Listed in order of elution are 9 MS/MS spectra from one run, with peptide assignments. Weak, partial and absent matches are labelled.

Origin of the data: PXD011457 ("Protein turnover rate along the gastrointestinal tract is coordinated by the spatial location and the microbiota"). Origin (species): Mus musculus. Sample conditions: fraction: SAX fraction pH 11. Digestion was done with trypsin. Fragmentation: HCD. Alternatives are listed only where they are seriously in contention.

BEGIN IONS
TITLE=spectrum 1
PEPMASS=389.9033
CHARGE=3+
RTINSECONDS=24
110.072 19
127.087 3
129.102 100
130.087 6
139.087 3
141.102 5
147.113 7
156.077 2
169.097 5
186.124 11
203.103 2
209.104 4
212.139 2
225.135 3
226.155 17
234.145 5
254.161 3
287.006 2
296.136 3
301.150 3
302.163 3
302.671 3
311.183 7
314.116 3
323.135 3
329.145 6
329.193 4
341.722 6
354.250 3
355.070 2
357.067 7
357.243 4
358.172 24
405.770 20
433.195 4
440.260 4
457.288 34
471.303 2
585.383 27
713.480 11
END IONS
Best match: GKGDPKKPRGK
Probability correct: 75%
Interpreted peaks:
  147.113 y1
  457.288 y4
  585.383 y5
  713.480 y6
  357.243 y6++
  405.770 y7++
  186.124 b2
  358.172 b4
  129.102 y1-H2O
  130.087 y1-NH3
  440.260 y4-NH3
  169.097 b2-NH3
  225.135 b3-H2O
  226.155 int(PK)
  254.161 int(PR)
  301.150 int(KGD)
  311.183 int(PRG)
  354.250 int(PKK)

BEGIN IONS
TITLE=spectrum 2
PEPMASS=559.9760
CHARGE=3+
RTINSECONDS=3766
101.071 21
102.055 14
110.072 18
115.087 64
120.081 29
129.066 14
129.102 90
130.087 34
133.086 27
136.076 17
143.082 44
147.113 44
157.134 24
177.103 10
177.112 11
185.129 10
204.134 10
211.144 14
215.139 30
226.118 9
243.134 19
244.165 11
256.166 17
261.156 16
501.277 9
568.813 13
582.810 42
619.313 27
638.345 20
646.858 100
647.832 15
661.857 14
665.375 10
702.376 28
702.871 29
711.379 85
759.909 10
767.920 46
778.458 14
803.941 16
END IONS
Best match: AALEGVSRDLQARYK isolated at M+1
Probability correct: 99%
Protein match: E3 ubiquitin-protein ligase TRIM32 (Trim32, Q8CH72); Organism: Mus musculus; Stretches of unproven order: G5-V6, S7-D9, Q11-Y14
Interpreted peaks:
  147.113 y1
  665.375 y5
  778.458 y6
  568.813 y9++
  646.858 y11++
  711.379 y12++
  767.920 y13++
  143.082 b2
  256.166 b3
  129.102 y1-H2O
  130.087 y1-NH3
  638.345 y11-NH3++
  702.376 y12-H2O++
  702.871 y12-NH3++
  115.087 a2
  157.134 int(AL-CO)
  185.129 int(AL)
  215.139 int(LE-CO)
  243.134 int(LE)
  101.071 immonium Q
  102.055 immonium E
  136.076 immonium Y

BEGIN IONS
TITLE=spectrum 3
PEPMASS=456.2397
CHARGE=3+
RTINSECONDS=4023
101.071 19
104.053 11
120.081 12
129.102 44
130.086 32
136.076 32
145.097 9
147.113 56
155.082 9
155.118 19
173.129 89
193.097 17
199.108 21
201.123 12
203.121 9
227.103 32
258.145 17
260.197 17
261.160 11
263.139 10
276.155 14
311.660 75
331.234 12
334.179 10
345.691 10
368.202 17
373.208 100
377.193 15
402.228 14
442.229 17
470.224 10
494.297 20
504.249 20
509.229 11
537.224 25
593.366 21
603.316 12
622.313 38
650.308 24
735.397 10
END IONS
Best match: GYRC(+57.02)IIVMPEK isolated at M+1
Probability correct: 99%
Protein match: Cystathionine beta-synthase (Cbs, Q91WT9); Organism: Mus musculus; Stretches of unproven order: G1-R3
Interpreted peaks:
  147.113 y1
  276.155 y2
  373.208 y3
  504.249 y4
  603.316 y5
  377.193 b3
  537.224 b4
  650.308 b5
  129.102 y1-H2O
  130.086 y1-NH3
  258.145 y2-H2O
  193.097 a2
  509.229 a4
  622.313 a5
  104.053 immonium M
  136.076 immonium Y

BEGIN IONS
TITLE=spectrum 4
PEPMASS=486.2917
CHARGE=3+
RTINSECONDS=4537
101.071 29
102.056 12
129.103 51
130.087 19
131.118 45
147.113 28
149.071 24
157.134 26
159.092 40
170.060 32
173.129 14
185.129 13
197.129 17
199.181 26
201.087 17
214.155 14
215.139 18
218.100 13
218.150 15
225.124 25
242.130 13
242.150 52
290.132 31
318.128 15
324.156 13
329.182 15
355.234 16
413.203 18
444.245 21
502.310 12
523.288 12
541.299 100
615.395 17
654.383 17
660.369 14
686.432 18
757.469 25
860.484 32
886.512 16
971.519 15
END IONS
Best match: LQLLQSLQEQKK isolated at M+1
Probability correct: 90%
Protein match: Thyroid hormone receptor interactor 11 (Trip11, B2RY51); Organism: Mus musculus; Stretches of unproven order: L1-Q2, L4-Q5, S6-L7, Q8-K11
Interpreted peaks:
  147.113 y1
  660.369 y5
  860.484 y7
  242.150 b2
  355.234 b3
  129.103 y1-H2O
  130.087 y1-NH3
  971.519 y8-NH3
  225.124 b2-NH3
  214.155 a2
  329.182 int(LQS)
  101.071 immonium Q
  102.056 immonium E

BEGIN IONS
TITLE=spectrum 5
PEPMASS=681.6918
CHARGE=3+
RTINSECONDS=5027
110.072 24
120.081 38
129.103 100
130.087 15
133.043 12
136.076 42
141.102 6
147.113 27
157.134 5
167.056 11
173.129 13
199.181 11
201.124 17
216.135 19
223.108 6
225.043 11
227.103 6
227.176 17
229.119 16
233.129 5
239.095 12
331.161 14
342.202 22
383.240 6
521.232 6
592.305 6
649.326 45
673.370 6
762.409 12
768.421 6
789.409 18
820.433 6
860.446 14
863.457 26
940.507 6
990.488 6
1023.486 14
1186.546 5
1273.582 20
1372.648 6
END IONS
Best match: SKDIILVSYC(+57.02)TLGSSRDK isolated at M+1
Probability correct: 99%
Protein match: 3-alpha-hydroxysteroid dehydrogenase type 1 (Akr1c14, Q91WT7); Organism: Mus musculus; Stretches of unproven order: S1-K2, S14-D17
Interpreted peaks:
  147.113 y1
  592.305 y5
  649.326 y6
  762.409 y7
  863.457 y8
  1023.486 y9
  1186.546 y10
  1273.582 y11
  1372.648 y12
  216.135 b2
  331.161 b3
  129.103 y1-H2O
  130.087 y1-NH3
  342.202 int(DII)
  133.043 immonium C(cam)
  136.076 immonium Y

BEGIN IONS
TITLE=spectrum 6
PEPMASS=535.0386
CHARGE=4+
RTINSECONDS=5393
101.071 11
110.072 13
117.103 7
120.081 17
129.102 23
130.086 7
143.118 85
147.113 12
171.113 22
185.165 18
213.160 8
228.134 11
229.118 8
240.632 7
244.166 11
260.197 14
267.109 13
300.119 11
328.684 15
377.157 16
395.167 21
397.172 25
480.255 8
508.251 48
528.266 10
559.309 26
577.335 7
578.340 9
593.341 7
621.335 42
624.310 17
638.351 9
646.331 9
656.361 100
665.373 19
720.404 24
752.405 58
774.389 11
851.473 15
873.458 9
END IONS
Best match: GLVQFRDLNQNVSSFQRK isolated at M+1
Probability correct: 90%
Protein match: V-type proton ATPase 116 kDa subunit a 2 (Atp6v0a2, P15920); Organism: Mus musculus; Stretches of unproven order: G1-L2, V3-N11, F15-R17
Interpreted peaks:
  147.113 y1
  578.340 y4
  665.373 y5
  752.405 y6
  851.473 y7
  171.113 b2
  129.102 y1-H2O
  130.086 y1-NH3
  143.118 a2
  101.071 immonium Q
  120.081 immonium F

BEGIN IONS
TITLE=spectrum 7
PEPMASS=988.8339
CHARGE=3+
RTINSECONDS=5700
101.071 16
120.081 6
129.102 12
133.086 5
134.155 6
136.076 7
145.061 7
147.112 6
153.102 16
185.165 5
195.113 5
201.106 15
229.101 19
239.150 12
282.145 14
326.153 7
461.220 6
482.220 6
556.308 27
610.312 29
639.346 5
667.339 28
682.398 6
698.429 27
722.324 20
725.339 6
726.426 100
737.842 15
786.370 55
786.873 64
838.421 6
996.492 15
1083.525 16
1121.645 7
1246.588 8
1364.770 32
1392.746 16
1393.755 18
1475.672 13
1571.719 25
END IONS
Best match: VRLQTQPPSLSGQPPMYSGTLDC(+57.02)FRK isolated at M+1
Probability correct: 90%
Protein match: Mitochondrial carnitine/acylcarnitine carrier protein (Slc25a20, Q9Z2Z6); Organism: Mus musculus; Stretches of unproven order: V1-Q6, P7-Q13, P15-M16, G19-T20, C23-R25
Interpreted peaks:
  147.112 y1
  610.312 y4
  725.339 y5
  838.421 y6
  996.492 y8
  1083.525 y9
  1246.588 y10
  737.842 y12++
  1571.719 y13
  786.370 y13++
  726.426 b6
  1392.746 b13
  129.102 y1-H2O
  239.150 b2-NH3
  120.081 b2-NH3++
  698.429 a6
  1364.770 a13
  145.061 int(SG)
  195.113 int(PP)
  201.106 int(PM-CO)
  229.101 int(PM)
  282.145 int(PPS)
  326.153 int(PPM)
  101.071 immonium Q
  136.076 immonium Y
  786.873 y13++ iso1
  1393.755 b13 iso1

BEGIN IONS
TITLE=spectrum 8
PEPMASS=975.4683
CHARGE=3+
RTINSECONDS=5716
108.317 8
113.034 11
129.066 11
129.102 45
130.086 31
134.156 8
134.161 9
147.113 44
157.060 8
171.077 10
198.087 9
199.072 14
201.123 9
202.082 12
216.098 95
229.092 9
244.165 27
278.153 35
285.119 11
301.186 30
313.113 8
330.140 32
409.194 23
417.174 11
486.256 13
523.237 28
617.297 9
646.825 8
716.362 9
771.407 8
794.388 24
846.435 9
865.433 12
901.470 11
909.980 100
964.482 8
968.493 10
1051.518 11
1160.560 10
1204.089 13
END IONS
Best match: TNNSTANTGEDPSLQRSVSVATGLNMMK isolated at M+1
Probability correct: 80%
Alternatives: TNNSTAN(+0.98)TGEDPSLQRSVSVATGLNMMK (prob. 10%)
Protein match: BAR/IMD domain-containing adapter protein 2-like 1 (Baiap2l1, Q9DBJ3); Organism: Mus musculus
Interpreted peaks (first sequence):
  147.113 y1
  278.153 y2
  409.194 y3
  523.237 y4
  794.388 y7
  865.433 y8
  1051.518 y10
  909.980 y17++
  216.098 b2
  330.140 b3
  417.174 b4
  129.102 y1-H2O
  130.086 y1-NH3
  901.470 y17-NH3++
  198.087 b2-H2O
  199.072 b2-NH3
  313.113 b3-NH3
  201.123 int(SL)
  202.082 int(NS)
  229.092 int(NN)

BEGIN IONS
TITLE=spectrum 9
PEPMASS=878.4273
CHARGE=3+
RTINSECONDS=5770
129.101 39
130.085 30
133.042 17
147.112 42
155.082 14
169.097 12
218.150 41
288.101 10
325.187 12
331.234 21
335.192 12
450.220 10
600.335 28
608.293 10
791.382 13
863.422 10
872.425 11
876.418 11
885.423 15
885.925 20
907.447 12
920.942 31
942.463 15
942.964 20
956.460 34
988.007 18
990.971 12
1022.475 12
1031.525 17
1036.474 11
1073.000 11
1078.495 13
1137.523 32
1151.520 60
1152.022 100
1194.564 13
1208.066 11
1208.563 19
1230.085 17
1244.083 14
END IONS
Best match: (+43.01)-MNAARTGYRVFSANSTAAC(+57.02)TELAK
Probability correct: 25%
Alternatives: C(+57.02)SGPGLSPGMVRANLPQSFQVDTSK (prob. 10%)
Interpreted peaks (first sequence):
  147.112 y1
  218.150 y2
  331.234 y3
  863.422 y8
  1230.085 y23++
  885.925 b16++
  1152.022 b21++
  1208.563 b22++
  1244.083 b23++
  129.101 y1-H2O
  130.085 y1-NH3
  1078.495 b20-H2O++
  872.425 parent-H2O+++
  133.042 immonium C(cam)